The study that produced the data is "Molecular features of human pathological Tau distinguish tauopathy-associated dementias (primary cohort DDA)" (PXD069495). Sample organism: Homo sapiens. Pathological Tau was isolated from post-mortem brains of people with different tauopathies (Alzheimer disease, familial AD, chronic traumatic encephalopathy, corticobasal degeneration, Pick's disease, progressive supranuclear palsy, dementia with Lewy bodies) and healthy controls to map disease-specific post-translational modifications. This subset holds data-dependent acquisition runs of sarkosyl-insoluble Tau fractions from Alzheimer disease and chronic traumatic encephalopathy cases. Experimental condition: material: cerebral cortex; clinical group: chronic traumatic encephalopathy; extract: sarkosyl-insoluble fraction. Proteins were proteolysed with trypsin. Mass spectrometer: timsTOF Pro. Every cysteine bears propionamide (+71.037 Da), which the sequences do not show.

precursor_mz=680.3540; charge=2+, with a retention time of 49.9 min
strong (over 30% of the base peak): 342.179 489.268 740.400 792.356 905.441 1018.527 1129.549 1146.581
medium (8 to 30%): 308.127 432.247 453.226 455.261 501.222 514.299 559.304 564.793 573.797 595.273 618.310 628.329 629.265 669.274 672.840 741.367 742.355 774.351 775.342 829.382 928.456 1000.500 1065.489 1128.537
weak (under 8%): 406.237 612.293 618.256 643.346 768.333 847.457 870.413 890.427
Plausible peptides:
* NVQLICEGN[+0.9840]GLK - 90%
PTMs: deamidation on N9
Chemical formula: C57H98N16O20S
Error: +5.2 ppm
Share of listed intensity explained: 64%
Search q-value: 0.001
Source protein: Kinesin-associated protein 3 (KIFAP3, Q92845)
Organism: Homo sapiens
Measured neutral mass: 1358.693 Da
Peak labels:
792.356: y7
905.441: y8
1018.527: y9
1146.581: y10
342.179: b3
1129.549: y10-NH3
489.268: y5
618.310: y6
455.261: b4
432.247: y4
564.793: y10-H2O^2
928.456: b8
573.797: y10^2
453.226: y8^2
774.351: y7-H2O